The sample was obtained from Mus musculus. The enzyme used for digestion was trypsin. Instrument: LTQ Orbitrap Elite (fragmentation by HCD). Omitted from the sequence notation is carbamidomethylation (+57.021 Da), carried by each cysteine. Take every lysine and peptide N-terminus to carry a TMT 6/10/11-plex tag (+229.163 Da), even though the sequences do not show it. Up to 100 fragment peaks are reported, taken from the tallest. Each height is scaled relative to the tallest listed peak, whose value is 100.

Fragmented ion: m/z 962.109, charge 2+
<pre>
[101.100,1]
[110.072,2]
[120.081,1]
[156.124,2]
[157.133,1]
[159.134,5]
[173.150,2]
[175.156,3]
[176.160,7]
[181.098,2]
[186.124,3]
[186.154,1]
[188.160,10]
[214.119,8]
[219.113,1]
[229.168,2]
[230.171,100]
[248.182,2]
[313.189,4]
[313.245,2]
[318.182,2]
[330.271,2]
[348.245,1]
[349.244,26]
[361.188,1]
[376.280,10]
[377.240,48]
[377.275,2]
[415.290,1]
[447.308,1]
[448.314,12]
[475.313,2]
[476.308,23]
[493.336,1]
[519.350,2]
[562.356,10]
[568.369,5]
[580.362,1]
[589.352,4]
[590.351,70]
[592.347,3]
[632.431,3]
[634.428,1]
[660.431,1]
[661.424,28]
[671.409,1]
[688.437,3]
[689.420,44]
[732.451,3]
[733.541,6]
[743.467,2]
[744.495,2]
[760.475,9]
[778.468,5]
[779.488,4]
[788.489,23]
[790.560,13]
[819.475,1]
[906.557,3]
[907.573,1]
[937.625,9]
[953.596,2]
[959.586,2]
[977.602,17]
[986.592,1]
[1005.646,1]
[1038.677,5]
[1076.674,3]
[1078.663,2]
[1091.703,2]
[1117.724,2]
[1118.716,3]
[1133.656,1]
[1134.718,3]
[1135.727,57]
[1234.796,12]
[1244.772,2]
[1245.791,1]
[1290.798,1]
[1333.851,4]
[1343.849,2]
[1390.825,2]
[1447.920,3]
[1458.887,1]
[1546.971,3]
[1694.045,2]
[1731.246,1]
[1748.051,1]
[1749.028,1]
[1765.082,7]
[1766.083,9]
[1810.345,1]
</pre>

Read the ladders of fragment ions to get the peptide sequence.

Neutral precursor mass: 1922.203 Da, from m/z 962.109 at charge 2+.

y series read C-terminus first; origin at water plus a proton (19.018):
y1 376.280: +357.262 = K(+229.16)
y2 733.541: +357.261 = K(+229.16)
y3 790.560: +57.019 = G
y4 937.625: +147.065 = F
y5 1038.677: +101.052 = T
y6 1135.727: +97.050 = P
y7 1234.796: +99.069 = V
y8 1333.851: +99.055 = V
y10 1546.971: +213.120 = a gap that could be G + R, or N + V
Delta mass, final y ion to intact peptide (MH+): 376.24 = F with the terminal +229.16

b series | from N-terminus | start H+ (1.007):
b1 377.240: +376.233 = F with the terminal +229.16
b2 476.308: +99.068 = V
b3 590.351: +114.043 = N
b4 689.420: +99.069 = V
b5 788.489: +99.069 = V
b7 986.592: +198.103 = a gap that could be P + T
b8 1133.656: +147.064 = F
The gap from the last b ion to the whole peptide (MH+, less water) is 771.54, which corresponds to an unassigned stretch

So the match is FVNVVPTFGKK, and its mass works out to 1922.196 Da.

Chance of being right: 99%
Fragment ions:
imm(F) 120.081
int VN-CO 186.124
int VN 214.119
tag ion 230.171
int VNV 313.189
a1 349.244
y1 376.280
b1 377.240
int GK 415.290
a2 448.314
b2 476.308
a3 562.356
y6++ 568.369
b3 590.351
a4 661.424
b4-H2O 671.409
b4 689.420
y2 733.541
b5 788.489
y3 790.560
y4 937.625
p-NH3++ 953.596
b7 986.592
y5 1038.677
y6-H2O 1117.724
b8 1133.656
y6 1135.727
y7 1234.796
y8 1333.851
y9 1447.920
y10 1546.971